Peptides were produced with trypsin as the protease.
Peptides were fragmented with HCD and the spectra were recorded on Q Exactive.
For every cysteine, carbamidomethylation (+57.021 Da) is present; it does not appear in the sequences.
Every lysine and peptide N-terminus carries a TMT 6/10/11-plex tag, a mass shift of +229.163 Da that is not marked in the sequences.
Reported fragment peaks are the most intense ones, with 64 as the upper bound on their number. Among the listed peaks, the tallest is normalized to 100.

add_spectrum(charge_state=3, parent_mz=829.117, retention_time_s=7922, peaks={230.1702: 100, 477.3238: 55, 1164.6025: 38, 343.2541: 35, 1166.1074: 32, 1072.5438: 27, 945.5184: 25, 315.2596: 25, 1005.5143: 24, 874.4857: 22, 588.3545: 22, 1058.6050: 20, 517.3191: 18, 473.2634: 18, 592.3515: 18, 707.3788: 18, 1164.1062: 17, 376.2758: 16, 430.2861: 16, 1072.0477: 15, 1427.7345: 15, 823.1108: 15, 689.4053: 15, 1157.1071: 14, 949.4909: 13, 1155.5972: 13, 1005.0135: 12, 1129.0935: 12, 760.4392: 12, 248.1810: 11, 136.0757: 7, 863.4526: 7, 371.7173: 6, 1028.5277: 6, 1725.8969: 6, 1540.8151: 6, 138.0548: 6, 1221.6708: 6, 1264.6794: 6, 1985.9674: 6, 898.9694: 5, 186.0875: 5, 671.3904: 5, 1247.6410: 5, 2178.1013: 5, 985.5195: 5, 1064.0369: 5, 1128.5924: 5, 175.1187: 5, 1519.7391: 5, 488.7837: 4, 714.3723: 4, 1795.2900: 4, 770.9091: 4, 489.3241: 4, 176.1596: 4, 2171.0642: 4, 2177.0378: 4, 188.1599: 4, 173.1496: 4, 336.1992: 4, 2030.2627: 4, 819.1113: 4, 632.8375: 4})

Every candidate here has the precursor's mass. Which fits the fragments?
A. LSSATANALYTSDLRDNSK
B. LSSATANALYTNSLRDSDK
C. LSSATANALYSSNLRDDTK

The answer is C.

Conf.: 0.99
Annotated peaks:
- 376.2758: y1 +K
- 477.3238: y2 +T
- 592.3515: y3 +D
- 707.3788: y4 +D
- 488.7837: y6^2+ +LR
- 1264.6794: y9 +SSN
- 632.8375: y9^2+
- 1427.7345: y10 +Y
- 714.3723: y10^2+
- 1540.8151: y11 +L
- 770.9091: y11^2+
- 1725.8969: y13 +NA
- 863.4526: y13^2+
- 898.9694: y14^2+ +A
- 949.4909: y15^2+ +T
- 1028.5277: y17^2+ +SA
- 1072.0477: y18^2+ +S
- 343.2541: b1 +L
- 430.2861: b2 +S
- 517.3191: b3 +S
- 588.3545: b4 +A
- 689.4053: b5 +T
- 760.4392: b6 +A
- 874.4857: b7 +N
- 945.5184: b8 +A
- 1058.6050: b9 +L
- 1221.6708: b10 +Y
- 1005.0135: b17^2+
- 1247.6410: y9-NH3
- 671.3904: b5-H2O
- 315.2596: a1
- 489.3241: a3
- 823.1108: precursor-H2O^3+
- 186.0875: internal-AN
- 136.0757: Imm-Y
- 230.1702: intact tag
- 1005.5143: b17^2+ iso1
- 1072.5438: y18^2+ iso1